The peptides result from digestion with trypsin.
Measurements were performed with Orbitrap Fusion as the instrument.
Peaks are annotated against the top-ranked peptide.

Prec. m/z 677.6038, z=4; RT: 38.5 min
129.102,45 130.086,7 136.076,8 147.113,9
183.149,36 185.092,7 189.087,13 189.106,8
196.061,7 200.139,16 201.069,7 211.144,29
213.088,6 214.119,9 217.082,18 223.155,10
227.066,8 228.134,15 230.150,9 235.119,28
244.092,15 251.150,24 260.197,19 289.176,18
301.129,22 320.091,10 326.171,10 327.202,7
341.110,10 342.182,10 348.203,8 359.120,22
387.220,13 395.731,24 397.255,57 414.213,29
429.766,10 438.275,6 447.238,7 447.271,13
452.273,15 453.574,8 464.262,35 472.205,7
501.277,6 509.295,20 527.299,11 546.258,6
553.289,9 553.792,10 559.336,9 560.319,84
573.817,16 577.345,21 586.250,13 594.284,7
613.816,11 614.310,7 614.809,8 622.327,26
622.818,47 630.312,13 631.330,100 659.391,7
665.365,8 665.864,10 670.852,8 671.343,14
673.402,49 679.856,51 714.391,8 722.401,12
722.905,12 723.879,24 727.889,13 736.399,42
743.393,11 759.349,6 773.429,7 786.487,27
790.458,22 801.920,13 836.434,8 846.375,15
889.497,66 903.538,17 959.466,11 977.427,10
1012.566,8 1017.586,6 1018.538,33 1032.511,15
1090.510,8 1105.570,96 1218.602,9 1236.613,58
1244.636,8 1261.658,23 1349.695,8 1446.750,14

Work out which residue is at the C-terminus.
K, lysine.

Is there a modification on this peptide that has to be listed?
No, none.

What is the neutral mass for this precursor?
From (m/z − 1.00728) × 4 we get 2706.386 Da.

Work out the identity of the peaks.
631.330 -> b11^2, 1105.570 -> y9, 560.319 -> y4, 889.497 -> y7, 1236.613 -> y10, 397.255 -> y3, 679.856 -> b12^2, 673.402 -> y5, 622.818 -> b11-NH3^2, 129.102 -> y1-H2O, 736.399 -> b13^2, 183.149 -> PL-CO internal, 464.262 -> b4, 1018.538 -> y8, 414.213 -> LYH internal, 211.144 -> PL internal, 235.119 -> PH internal, 786.487 -> y6, 622.327 -> b11-H2O^2, 251.150 -> HL internal, 395.731 -> b7^2, 723.879 -> y12^2, 1261.658 -> b11, 301.129 -> YH internal, 359.120 -> NED internal, 790.458 -> b7, 577.345 -> b5, 509.295 -> b9^2, 260.197 -> y2, 217.082 -> SE internal, 289.176 -> b5^2, 903.538 -> b8, 200.139 -> NL-CO internal, 573.817 -> b10^2, 452.273 -> b8^2, 244.092 -> NE internal, 228.134 -> NL internal, 1446.750 -> y12, 671.343 -> b12-NH3^2, 189.087 -> SE-CO internal, 801.920 -> b14^2, 387.220 -> b7-NH3^2, 727.889 -> b13-NH3^2, 447.271 -> PHLV internal, 527.299 -> LLYH internal, 342.182 -> PLM internal, 326.171 -> DPL internal, 320.091 -> SEC internal, 341.110 -> NED-H2O internal, 553.792 -> y9^2+i, 223.155 -> HL-CO internal, 147.113 -> y1, 553.289 -> y9^2, 1218.602 -> y10-H2O, 214.119 -> VN internal, 559.336 -> b5-H2O, 230.150 -> b2, 836.434 -> b15-H2O^2, 1349.695 -> y11, 348.203 -> PHL internal, 453.574 -> b12^3, 670.852 -> b12-H2O^2, 136.076 -> Imm-Y, 1244.636 -> b11-NH3, 130.086 -> y1-NH3, 472.205 -> LNED internal, 659.391 -> b6-NH3, 447.238 -> b4-NH3, 773.429 -> b7-NH3, 327.202 -> b3, 185.092 -> DP-CO internal, 213.088 -> DP internal, 1017.586 -> b9

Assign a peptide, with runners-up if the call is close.
  KTPHLVNLNEDPLMSECLLYHIK | 99%

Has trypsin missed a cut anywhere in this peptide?
1: after K1.

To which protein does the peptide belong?
Kinesin-like protein KIF1C (KIF1C, O43896), residues 497 to 519.